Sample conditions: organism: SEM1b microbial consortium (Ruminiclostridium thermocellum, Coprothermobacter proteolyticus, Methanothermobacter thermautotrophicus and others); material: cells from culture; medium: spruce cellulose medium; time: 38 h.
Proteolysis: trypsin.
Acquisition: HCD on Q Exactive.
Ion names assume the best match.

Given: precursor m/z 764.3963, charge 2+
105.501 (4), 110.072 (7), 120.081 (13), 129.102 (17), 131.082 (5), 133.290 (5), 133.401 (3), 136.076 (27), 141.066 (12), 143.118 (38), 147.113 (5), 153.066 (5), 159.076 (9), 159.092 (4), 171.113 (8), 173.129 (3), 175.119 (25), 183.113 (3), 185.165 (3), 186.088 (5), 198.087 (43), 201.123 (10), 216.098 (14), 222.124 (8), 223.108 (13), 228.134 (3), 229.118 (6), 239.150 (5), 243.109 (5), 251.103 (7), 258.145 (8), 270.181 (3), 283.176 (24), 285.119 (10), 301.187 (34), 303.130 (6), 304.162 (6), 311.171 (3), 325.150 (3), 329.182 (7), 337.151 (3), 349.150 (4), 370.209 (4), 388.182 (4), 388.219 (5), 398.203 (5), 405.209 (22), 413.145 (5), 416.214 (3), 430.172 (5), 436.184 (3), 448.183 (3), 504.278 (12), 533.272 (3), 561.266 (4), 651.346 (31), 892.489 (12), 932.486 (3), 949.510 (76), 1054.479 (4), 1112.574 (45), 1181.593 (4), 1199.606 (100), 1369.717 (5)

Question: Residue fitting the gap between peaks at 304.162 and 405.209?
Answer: The gap amounts to 101.047; the matching residue is threonine (T) at residue mass 101.048.

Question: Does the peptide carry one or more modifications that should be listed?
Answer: No.

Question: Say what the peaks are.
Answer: 175.12 y1 +R | 304.16 y2 +E | 405.21 y3 +T | 504.28 y4 +V | 651.35 y5 +F | 892.49 y7 +QI | 949.51 y8 +G | 1112.57 y9 +Y | 1199.61 y10 +S | 1369.72 y12 +GI | 159.08 b2 +GT | 216.10 b3 +G | 329.18 b4 +I | 416.21 b5 +S | 388.18 y3-NH3 | 932.49 y8-NH3 | 1181.59 y10-H2O | 141.07 b2-H2O | 198.09 b3-H2O | 311.17 b4-H2O | 398.20 b5-H2O | 561.27 b6-H2O | 131.08 a2 | 301.19 a4 | 388.22 a5 | 143.12 int GI-CO | 171.11 int GI | 173.13 int IS-CO | 183.11 int IS-H2O | 186.09 int GQ | 201.12 int IS | 223.11 int SY-CO | 251.10 int SY | 258.15 int GIS | 349.15 int YGQ | 436.18 int SYGQ | 120.08 immonium F | 136.08 immonium Y

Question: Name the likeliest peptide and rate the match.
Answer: GTGISYGQIFVTER [99%]

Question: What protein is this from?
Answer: Alanine racemase (SAMN05660923_01007, A0A1H2V3N4, Tepidimicrobium xylanilyticum), residues 265 to 278.

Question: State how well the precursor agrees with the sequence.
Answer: By calculation the m/z is 764.3937, which means an error of +3.4 ppm.

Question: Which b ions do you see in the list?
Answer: b2, b3, b4 and b5.

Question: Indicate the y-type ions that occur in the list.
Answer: y1, y2, y3, y4, y5, y7, y8, y9, y10 and y12.